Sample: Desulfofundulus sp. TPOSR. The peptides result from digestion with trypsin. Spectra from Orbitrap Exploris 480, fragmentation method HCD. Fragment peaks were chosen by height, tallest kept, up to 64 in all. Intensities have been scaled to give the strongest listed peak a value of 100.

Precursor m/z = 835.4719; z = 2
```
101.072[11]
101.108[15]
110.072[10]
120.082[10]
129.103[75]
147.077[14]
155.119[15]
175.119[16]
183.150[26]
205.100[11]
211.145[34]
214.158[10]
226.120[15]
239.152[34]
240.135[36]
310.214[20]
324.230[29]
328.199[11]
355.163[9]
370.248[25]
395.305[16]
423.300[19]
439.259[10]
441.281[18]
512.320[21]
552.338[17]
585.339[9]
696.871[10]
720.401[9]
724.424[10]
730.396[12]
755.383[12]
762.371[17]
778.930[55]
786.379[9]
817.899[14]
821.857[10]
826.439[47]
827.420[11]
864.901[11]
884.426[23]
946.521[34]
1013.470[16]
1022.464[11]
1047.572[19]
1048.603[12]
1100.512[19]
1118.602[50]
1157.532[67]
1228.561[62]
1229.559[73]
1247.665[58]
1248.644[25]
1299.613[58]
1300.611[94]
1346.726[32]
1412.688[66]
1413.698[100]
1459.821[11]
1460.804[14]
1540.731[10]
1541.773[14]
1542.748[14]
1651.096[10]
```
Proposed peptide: LPLVEATAQEKETIK, 0.90
Mods: none
Molecular formula: C74H128N18O25
Error: -0.3 ppm
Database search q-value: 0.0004
Source protein: 4-hydroxy-tetrahydrodipicolinate synthase (dapA, A0A1M6B6J5)
Order not shown by the fragments: A8-K15
Ion assignments:
```
101.072[11] <imm(Q)>
101.108[15] <imm(K)>
110.072[10] <unknown>
120.082[10] <unknown>
129.103[75] <y(1)-H2O>
147.077[14] <unknown>
155.119[15] <unknown>
175.119[16] <unknown>
183.150[26] <a(2)>
205.100[11] <unknown>
211.145[34] <b(2)>
214.158[10] <unknown>
226.120[15] <unknown>
239.152[34] <unknown>
240.135[36] <unknown>
310.214[20] <internal PLV>
324.230[29] <b(3)>
328.199[11] <unknown>
355.163[9] <unknown>
370.248[25] <unknown>
395.305[16] <a(4)>
423.300[19] <b(4)>
439.259[10] <internal PLVE>
441.281[18] <unknown>
512.320[21] <unknown>
552.338[17] <b(5)>
585.339[9] <unknown>
696.871[10] <b(13)-H2O^2>
720.401[9] <unknown>
724.424[10] <b(7)>
730.396[12] <y(13)^2>
755.383[12] <unknown>
762.371[17] <unknown>
778.930[55] <y(14)^2>
786.379[9] <unknown>
817.899[14] <unknown>
821.857[10] <unknown>
826.439[47] <unknown>
827.420[11] <unknown>
864.901[11] <unknown>
884.426[23] <unknown>
946.521[34] <y(8)>
1013.470[16] <unknown>
1022.464[11] <unknown>
1047.572[19] <y(9)>
1048.603[12] <unknown>
1100.512[19] <unknown>
1118.602[50] <y(10)>
1157.532[67] <unknown>
1228.561[62] <unknown>
1229.559[73] <unknown>
1247.665[58] <y(11)>
1248.644[25] <unknown>
1299.613[58] <unknown>
1300.611[94] <unknown>
1346.726[32] <y(12)>
1412.688[66] <unknown>
1413.698[100] <unknown>
1459.821[11] <y(13)>
1460.804[14] <unknown>
1540.731[10] <unknown>
1541.773[14] <unknown>
1542.748[14] <unknown>
1651.096[10] <unknown>
```